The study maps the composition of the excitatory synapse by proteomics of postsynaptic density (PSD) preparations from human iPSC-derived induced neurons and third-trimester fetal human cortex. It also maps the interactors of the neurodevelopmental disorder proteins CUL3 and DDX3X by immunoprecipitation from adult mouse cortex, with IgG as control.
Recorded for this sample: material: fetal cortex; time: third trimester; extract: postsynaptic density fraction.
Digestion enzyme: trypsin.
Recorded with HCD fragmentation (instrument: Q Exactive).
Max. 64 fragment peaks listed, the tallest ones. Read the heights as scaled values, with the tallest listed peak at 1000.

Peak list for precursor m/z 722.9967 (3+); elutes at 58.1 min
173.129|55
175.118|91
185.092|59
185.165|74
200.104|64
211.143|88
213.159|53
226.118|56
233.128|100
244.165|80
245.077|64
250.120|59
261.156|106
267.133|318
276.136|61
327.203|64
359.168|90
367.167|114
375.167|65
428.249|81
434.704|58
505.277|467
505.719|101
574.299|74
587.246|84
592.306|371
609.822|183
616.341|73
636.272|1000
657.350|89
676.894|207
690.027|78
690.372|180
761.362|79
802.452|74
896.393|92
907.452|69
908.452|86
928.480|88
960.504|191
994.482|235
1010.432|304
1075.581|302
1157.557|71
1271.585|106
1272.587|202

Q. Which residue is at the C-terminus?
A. K (lysine).

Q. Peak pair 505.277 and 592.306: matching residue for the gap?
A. Gap 87.029: serine (S), residue mass 87.032.

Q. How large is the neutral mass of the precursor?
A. 2165.968 Da, found by subtracting 1.00728 from the m/z and multiplying the difference by 3.

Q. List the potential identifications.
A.
1) SRDYNPYNYSDSISPFNK | 0.99

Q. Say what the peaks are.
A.
261.16 y2+
505.28 y4+
592.31 y5+
907.45 y8+
994.48 y9+
1157.56 y10+
1271.59 y11+
359.17 b3+
636.27 b5+
367.17 b6++
896.39 b7+
1010.43 b8+
505.72 b8++
587.25 b9++
574.30 y5-H2O+
185.09 internal SP
375.17 internal YNP

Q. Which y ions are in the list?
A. y2, y4, y5, y8, y9, y10 and y11.

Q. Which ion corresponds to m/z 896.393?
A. The peak at m/z 896.393 is b7+: the first 7 residues (SRDYNPY), charge 1+.